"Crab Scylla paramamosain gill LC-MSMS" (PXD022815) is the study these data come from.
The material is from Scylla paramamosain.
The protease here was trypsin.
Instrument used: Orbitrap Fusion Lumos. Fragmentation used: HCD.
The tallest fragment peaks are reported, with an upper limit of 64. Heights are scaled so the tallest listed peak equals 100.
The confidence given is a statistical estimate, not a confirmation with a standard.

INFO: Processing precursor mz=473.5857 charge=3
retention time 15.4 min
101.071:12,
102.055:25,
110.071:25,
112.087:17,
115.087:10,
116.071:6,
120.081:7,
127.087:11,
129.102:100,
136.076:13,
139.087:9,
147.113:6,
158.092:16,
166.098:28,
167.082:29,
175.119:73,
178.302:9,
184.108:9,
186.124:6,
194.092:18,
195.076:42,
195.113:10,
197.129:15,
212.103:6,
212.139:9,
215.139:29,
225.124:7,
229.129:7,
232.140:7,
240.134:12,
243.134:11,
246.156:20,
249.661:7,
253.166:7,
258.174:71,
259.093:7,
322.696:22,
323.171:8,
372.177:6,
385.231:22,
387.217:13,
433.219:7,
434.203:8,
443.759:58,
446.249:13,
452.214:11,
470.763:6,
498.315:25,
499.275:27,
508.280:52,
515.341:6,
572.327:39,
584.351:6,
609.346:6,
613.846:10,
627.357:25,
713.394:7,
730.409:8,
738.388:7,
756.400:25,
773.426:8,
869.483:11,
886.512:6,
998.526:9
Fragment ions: y1 +R = 175.12, y2 +A = 246.16, y4 +LR = 515.34, y4^2+ = 258.17, y5^2+ +E = 322.70, y6 +E = 773.43, y6^2+ = 387.22, y7 +L = 886.51, y7^2+ = 443.76, y8^2+ +E = 508.28, y9^2+ +K = 572.33, y1-NH3 = 158.09, y2-NH3 = 229.13, y3-NH3 = 385.23, y4-NH3 = 498.32, y4-NH3^2+ = 249.66, y5-NH3 = 627.36, y6-NH3 = 756.40, y7-NH3 = 869.48, y8-NH3 = 998.53, y8-H2O^2+ = 499.28, b2-CH4SO = 212.10, a1 = 101.07, int(EL-CO) = 215.14, int(EL-H2O) = 225.12, int(EL) = 243.13, int(EE) = 259.09, int(ELE) = 372.18, imm E = 102.06, imm R-NH3 = 112.09
Putative peptide: QM[Oxidation]KELEELRAR
Probability correct: 99%
Not ruled out: n/a
PTMs: oxidation on M2; Formula: C58H103N19O20S; Explained intensity: 58%; Backbone bonds with an ion: 8 of 10; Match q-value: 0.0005; Organism: Scylla paramamosain; Precursor neutral mass: 1417.735 Da; Order not fixed by the main ion series: Q1-M2, L8-R9